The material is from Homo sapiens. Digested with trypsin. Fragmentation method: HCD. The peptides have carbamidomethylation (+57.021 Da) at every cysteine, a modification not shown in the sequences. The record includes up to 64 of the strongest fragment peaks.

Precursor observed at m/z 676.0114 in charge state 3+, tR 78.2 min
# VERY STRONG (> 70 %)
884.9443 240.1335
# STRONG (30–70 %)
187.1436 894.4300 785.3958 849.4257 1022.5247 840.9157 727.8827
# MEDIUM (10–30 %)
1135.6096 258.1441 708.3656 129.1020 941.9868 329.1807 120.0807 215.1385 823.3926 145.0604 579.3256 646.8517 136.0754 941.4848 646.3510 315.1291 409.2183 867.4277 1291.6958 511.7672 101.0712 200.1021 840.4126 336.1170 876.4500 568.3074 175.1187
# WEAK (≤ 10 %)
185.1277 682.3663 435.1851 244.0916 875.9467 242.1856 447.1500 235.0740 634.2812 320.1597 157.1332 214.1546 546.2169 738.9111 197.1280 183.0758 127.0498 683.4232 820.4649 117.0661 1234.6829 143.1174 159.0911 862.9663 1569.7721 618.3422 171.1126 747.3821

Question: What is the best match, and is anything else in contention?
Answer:
1. [+43.0058]-TIAQDYGVLKADEGISFR [0.99]

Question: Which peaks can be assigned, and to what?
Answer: 101.0712 [immonium Q] | 117.0661 [a(1)] | 120.0807 [immonium F] | 136.0754 [immonium Y] | 143.1174 [int. GI-CO] | 145.0604 [b(1)] | 157.1332 [int. IA-CO] | 171.1126 [int. GI] | 175.1187 [y(1)] | 185.1277 [int. IA] | 200.1021 [int. AQ] | 240.1335 [b(2)-H2O] | 242.1856 [int. LK] | 244.0916 [int. QD] | 258.1441 [b(2)] | 315.1291 [int. AQD] | 320.1597 [int. YGV] | 329.1807 [b(3)] | 336.1170 [int. DYG] | 409.2183 [y(3)] | 435.1851 [int. DYGV] | 511.7672 [y(9)++] | 568.3074 [y(10)++] | 579.3256 [y(5)] | 646.3510 [y(12)++] | 646.8517 [y(12)++ isotope] | 708.3656 [y(6)] | 727.8827 [y(13)++] | 785.3958 [y(14)++] | 823.3926 [y(7)] | 840.4126 [y(15)-H2O++] | 840.9157 [y(15)-NH3++] | 849.4257 [y(15)++] | 875.9467 [y(16)-H2O++] | 876.4500 [y(16)-H2O++ isotope] | 884.9443 [y(16)++] | 894.4300 [y(8)] | 941.4848 [y(17)++] | 941.9868 [y(17)++ isotope] | 1022.5247 [y(9)] | 1135.6096 [y(10)] | 1234.6829 [y(11)] | 1291.6958 [y(12)]

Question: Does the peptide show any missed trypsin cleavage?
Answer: 1 (after K10).

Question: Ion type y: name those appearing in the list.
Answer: y1, y3, y5, y6, y7, y8, y9, y10, y11, y12, y13, y14, y15, y16 and y17.

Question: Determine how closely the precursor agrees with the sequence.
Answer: m/z calculated: 676.0128. Resulting error: -2.1 ppm.

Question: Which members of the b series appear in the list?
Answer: b1, b2 and b3.